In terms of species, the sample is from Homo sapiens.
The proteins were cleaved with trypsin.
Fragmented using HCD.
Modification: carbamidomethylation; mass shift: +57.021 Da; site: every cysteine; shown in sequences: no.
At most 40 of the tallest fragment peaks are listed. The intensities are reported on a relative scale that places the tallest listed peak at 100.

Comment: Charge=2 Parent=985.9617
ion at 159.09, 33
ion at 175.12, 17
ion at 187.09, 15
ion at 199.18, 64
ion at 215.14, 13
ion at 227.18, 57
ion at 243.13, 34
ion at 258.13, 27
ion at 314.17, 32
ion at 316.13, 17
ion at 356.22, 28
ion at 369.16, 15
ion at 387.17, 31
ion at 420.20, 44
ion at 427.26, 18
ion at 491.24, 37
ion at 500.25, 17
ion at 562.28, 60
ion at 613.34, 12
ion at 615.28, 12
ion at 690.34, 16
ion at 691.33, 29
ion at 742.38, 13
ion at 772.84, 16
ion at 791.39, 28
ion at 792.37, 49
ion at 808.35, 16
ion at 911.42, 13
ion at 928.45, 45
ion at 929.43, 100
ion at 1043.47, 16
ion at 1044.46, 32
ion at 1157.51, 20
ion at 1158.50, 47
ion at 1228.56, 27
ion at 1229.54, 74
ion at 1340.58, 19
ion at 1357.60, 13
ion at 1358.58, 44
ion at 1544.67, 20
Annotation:
y_1 175.12
y_4 420.20
y_5 491.24
y_6 562.28
y_7 690.34
y_8 791.39
y_11 1158.50
y_12 1229.54
y_12 2+ 615.28
y_13 1358.58
y_14 1544.67
y_14 2+ 772.84
y_15 2+ 808.35
b_2 227.18
b_3 356.22
b_4 427.26
b_5 613.34
b_6 742.38
b_8 928.45
b_9 1043.47
y_13-H2O 1340.58
b_8-NH3 911.42
a_2 199.18
int. LE-CO 215.14
int. LE 243.13
int. AW 258.13
int. LEA 314.17
int. WE 316.13
int. EAW-H2O 369.16
int. EAW 387.17
int. LEAW 500.25
immonium W 159.09
Matches:
  ILEAWEAN[Deamidated]DHTQAAGGMR - moderate
  ILEAWEANDHTQ[Deamidated]AAGGMR - very weak
Protein's organism: Homo sapiens; Measured neutral mass: 1969.909 Da